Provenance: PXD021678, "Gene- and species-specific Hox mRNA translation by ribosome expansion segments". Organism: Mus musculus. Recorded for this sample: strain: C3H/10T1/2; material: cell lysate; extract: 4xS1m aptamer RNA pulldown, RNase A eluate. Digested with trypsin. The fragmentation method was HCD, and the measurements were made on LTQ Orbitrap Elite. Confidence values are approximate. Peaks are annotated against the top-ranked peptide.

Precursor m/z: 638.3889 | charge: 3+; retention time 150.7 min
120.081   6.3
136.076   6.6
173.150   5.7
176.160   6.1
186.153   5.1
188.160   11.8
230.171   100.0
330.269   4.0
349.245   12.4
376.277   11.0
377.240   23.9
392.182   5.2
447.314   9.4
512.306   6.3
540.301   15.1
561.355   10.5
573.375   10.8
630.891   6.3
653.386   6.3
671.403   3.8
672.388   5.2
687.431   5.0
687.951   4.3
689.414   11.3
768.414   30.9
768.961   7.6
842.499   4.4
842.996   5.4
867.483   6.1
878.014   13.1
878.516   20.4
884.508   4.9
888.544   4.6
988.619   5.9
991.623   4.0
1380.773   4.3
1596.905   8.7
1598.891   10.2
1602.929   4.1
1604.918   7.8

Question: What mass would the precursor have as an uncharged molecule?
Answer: A neutral mass of 1912.145 Da follows from (m/z − 1.00728) × 3.

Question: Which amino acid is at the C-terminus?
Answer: The residue is lysine (K).

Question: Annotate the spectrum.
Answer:
- 376.277: y1
- 447.314: y2
- 561.355: y3
- 689.414: y4
- 573.375: y6^2
- 630.891: y7^2
- 687.431: y8^2
- 768.961: y9^2
- 377.240: b1
- 540.301: b2
- 653.386: b3
- 768.414: b4
- 867.483: b5
- 671.403: y4-H2O
- 672.388: y4-NH3
- 349.245: a1
- 512.306: a2
- 392.182: internal YLD
- 120.081: imm F
- 136.076: imm Y
- 230.171: intact tag

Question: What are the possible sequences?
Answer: [TMT6plex]-FYLDVK[TMT6plex]QNAK[TMT6plex]
Match confidence: near certain, 99%
Close rivals: none